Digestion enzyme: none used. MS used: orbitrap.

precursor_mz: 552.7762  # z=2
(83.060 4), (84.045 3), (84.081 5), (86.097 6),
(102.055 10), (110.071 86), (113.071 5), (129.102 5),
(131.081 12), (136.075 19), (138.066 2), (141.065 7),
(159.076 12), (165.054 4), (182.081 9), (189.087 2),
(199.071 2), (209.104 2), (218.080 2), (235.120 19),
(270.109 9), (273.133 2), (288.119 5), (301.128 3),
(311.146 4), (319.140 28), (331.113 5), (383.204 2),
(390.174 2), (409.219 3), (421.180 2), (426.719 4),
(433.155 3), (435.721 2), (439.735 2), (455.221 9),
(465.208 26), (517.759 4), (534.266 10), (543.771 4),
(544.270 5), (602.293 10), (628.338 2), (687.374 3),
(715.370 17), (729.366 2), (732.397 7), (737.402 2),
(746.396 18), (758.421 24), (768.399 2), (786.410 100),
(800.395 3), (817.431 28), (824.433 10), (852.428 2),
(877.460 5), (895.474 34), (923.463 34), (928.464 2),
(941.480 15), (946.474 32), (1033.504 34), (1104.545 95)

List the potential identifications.
ASEASRLAHY
ID confidence: 0.99

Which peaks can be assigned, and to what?
Imm-E-H2O (84.045), Imm-L/I (86.097), Imm-E (102.055), Imm-H (110.071), a2 (131.081), Imm-Y (136.075), b2-H2O (141.065), b2 (159.076), y1 (182.081), int. AH (209.104), b3-H2O (270.109), b3 (288.119), y2-H2O (301.128), y2 (319.140), y3 (390.174), y7²⁺ (409.219), prec-H2O²⁺ (543.771), b6 (602.293), a7 (687.374), b7 (715.370), y6-NH3 (729.366), y6 (746.396), b8-H2O (768.399), b8 (786.410), y7 (817.431), a9 (895.474), b9 (923.463), y8-H2O (928.464), y8 (946.474), y9 (1033.504), prec (1104.545)